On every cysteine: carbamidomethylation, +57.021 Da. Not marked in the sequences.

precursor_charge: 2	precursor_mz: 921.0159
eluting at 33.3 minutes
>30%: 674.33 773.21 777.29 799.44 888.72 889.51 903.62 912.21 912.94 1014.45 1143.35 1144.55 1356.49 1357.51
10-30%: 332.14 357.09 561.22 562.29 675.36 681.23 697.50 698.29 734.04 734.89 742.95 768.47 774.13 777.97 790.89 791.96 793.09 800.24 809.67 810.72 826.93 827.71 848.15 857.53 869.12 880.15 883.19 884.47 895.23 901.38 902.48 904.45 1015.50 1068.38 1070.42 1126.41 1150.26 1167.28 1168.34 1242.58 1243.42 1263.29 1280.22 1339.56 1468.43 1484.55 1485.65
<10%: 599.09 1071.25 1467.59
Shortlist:
#1 NEIQNVELQVITKGQK | near certain
Monoisotopic mass: 1840.0054 Da
Error: +6.4 ppm
Matched intensity: 59%
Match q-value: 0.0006
Protein's organism: Trichococcus patagoniensis
Observed mass: 1840.017 Da
Stretches of unproven order: N1-E2, T12-K13, G14-K16
Marked peaks:
332.14 y3
357.09 b3
561.22 y5
599.09 b5
674.33 y6
675.36 y6 M+1
681.23 b6-NH3
698.29 b6
742.95 y13^2
773.21 y7
774.13 y7 M+1
799.44 y14^2
826.93 b7
901.38 y8
902.48 y8 M+1
912.21 precursor-H2O^2
1014.45 y9
1015.50 y9 M+1
1068.38 b9
1126.41 y10-NH3
1143.35 y10
1144.55 y10 M+1
1167.28 b10
1168.34 b10 M+1
1242.58 y11
1243.42 y11 M+1
1339.56 y12-NH3
1356.49 y12
1357.51 y12 M+1
1467.59 y13-NH3
1484.55 y13
1485.65 y13 M+1

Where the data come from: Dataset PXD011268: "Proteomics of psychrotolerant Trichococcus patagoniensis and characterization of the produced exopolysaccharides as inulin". The sample was taken from Trichococcus patagoniensis. Recorded for this sample: strain: DSM 18806T; material: cells; treatment: growth at 0 °C; extract: French press lysate, in-gel tryptic digest; fraction: gel slice c. Proteolysis: trypsin. Recorded with CID fragmentation (instrument: LTQ Orbitrap). MS2 resolution: low (0.5 m/z tolerance).